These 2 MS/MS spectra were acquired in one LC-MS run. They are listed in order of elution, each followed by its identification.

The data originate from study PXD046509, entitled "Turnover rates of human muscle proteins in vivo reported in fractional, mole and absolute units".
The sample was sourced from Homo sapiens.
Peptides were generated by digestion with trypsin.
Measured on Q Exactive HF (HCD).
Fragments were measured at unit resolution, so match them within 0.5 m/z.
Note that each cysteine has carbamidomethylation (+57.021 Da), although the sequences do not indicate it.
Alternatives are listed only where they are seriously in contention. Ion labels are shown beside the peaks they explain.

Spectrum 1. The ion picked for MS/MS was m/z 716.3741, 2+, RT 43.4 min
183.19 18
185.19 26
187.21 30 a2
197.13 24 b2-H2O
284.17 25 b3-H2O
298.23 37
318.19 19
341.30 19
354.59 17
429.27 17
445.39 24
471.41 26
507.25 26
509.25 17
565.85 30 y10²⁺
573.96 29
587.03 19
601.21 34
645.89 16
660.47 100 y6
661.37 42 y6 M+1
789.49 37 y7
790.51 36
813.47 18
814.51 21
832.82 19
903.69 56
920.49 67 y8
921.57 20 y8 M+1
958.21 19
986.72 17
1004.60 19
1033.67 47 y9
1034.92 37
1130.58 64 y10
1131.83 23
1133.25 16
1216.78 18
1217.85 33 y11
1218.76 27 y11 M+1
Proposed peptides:
- ITSPLMEPSSIEK (0.95)
PTMs: none
Chemical formula: C62H106N14O22S
Theoretical neutral mass: 1430.7327 Da
Organism: Homo sapiens

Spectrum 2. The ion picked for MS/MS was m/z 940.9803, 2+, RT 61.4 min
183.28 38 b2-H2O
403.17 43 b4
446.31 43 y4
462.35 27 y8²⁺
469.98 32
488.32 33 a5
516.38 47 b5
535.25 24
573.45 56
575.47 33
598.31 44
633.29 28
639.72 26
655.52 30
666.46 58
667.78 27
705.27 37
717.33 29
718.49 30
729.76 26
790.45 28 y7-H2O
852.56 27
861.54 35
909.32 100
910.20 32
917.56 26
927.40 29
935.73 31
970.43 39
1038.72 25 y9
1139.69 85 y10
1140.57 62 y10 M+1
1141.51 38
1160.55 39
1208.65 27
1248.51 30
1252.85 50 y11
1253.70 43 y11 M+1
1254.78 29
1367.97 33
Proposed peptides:
- EASDIILTDDNFTSIVK (0.85)
PTMs: none
Chemical formula: C82H133N19O31
Theoretical neutral mass: 1879.9415 Da